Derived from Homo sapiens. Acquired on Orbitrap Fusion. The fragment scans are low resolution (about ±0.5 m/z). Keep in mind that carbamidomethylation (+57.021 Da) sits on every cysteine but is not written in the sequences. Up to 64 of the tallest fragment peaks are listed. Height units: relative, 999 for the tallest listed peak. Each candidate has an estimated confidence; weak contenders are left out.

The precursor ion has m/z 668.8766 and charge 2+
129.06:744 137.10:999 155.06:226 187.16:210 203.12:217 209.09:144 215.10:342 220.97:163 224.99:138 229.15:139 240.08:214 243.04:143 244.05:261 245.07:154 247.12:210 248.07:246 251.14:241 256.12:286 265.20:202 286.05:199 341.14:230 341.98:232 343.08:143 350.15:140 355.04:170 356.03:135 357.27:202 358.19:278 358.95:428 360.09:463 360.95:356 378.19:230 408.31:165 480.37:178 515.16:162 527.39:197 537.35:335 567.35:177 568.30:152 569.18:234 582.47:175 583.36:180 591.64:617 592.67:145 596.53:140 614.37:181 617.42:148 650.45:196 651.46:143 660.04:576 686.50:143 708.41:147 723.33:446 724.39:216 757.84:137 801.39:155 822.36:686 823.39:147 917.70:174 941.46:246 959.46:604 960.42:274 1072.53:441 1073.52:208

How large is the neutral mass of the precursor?
Using (m/z − 1.00728) × 2, the mass is 1335.739 Da.

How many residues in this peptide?
11 residues long.

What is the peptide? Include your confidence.
- K[+8.0142]QIHVWSGHTK[+8.0142]	confident, 98%

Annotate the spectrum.
137.10 is y1-H2O, 155.06 is y1, 247.12 is b2-H2O, 248.07 is b2-NH3, 256.12 is y2, 265.20 is b2, 350.15 is a3, 378.19 is b3, 480.37 is y8^2+, 515.16 is b4, 537.35 is y5, 614.37 is b5, 660.04 is precursor-H2O^2+, 723.33 is y6, 724.39 is y6 isotope, 822.36 is y7, 823.39 is y7 isotope, 941.46 is y8-H2O, 959.46 is y8, 960.42 is y8 isotope, 1072.53 is y9, 1073.52 is y9 isotope

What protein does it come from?
Pre-mRNA-processing factor 17 (CDC40, O60508), residues 279 to 289.

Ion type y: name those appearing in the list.
y1, y2, y5, y6, y7, y8 and y9.